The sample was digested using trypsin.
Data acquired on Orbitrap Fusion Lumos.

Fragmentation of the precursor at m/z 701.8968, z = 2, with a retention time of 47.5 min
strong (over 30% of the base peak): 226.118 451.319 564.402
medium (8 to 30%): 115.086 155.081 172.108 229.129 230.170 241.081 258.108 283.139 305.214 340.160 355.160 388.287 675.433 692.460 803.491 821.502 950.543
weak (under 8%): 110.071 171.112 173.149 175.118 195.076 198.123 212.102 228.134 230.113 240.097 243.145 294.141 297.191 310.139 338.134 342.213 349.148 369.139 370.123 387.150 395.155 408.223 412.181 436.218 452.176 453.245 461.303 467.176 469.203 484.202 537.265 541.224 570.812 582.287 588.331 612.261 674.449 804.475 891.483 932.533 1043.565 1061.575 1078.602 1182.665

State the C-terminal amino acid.
K, that is, lysine.

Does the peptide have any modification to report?
Yes, the peptide bears a TMTpro tag on K10.

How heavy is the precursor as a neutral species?
That works out to 1401.779 Da: (m/z − 1.00728) × 2.

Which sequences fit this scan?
{"LGGPQEEQIK(tmtpro)": "99%"}

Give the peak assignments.
y1 at 451.319; internal PQ at 226.118; y2 at 564.402; y4 at 821.502; y3 at 692.460; internal PQE at 355.160; y5 at 950.543; y3-NH3 at 675.433; internal GPQ at 283.139; whole tag at 305.214; internal GP at 155.081; y4-H2O at 803.491; internal QE at 258.108; internal GGPQ at 340.160; internal GPQE at 412.181; internal GGP at 212.102; internal QEE-H2O at 369.139; y5-H2O at 932.533; y6-NH3 at 1061.575; y3-H2O at 674.449; internal QE-H2O at 240.097; internal PQ-CO at 198.123; internal PQEE at 484.202; b3 at 228.134; b2 at 171.112; internal QEE at 387.150; b5 at 453.245; internal PQEEQ at 612.261; b5-NH3 at 436.218; y7(2+) at 588.331; y6 at 1078.602; y4-NH3 at 804.475; b6 at 582.287; internal QE-CO at 230.113

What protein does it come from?
Transaldolase (Taldo1, Q93092), residues 72 to 81.

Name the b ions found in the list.
b2, b3, b5 and b6.

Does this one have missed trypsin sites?
Missed cleavages: none.

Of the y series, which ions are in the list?
y1, y2, y3, y4, y5, y6 and y7.